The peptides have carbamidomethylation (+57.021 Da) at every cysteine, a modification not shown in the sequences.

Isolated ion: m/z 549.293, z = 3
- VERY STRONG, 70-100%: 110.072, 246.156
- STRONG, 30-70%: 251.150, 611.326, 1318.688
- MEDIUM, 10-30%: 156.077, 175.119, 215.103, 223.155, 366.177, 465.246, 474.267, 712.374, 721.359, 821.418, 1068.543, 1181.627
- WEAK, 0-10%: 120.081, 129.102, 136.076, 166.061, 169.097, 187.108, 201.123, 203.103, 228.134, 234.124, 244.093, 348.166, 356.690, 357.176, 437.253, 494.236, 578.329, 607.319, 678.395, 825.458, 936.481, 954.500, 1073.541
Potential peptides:
* VDLHINELTHLDAR (prob. 99%)
Molecular formula: C71H116N22O23; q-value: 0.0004
Marked peaks:
  110.072 Imm-H
  175.119 y1
  187.108 a2
  215.103 b2
  223.155 internal LH-CO
  228.134 internal IN
  244.093 internal NE
  246.156 y2
  251.150 internal LH
  356.690 y6(2+)
  357.176 internal INE
  366.177 internal DLH
  437.253 a4
  465.246 b4
  474.267 y4
  494.236 internal HINE
  578.329 b5
  611.326 y5
  712.374 y6
  821.418 b7
  825.458 y7
  936.481 y8-H2O
  954.500 y8
  1068.543 y9
  1181.627 y10
  1318.688 y11

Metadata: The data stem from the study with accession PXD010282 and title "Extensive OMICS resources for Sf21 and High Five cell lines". Species in the dataset: Spodoptera frugiperda and Trichoplusia ni. Sample conditions: strain: Sf21; material: cells; extract: tryptic peptides, high pH reversed-phase prefractionated; method: MaxQuant Andromeda peak list, HCD FTMS. Protease used: trypsin. Processing: isotope clusters collapsed and converted to charge 1; other peaks left as measured.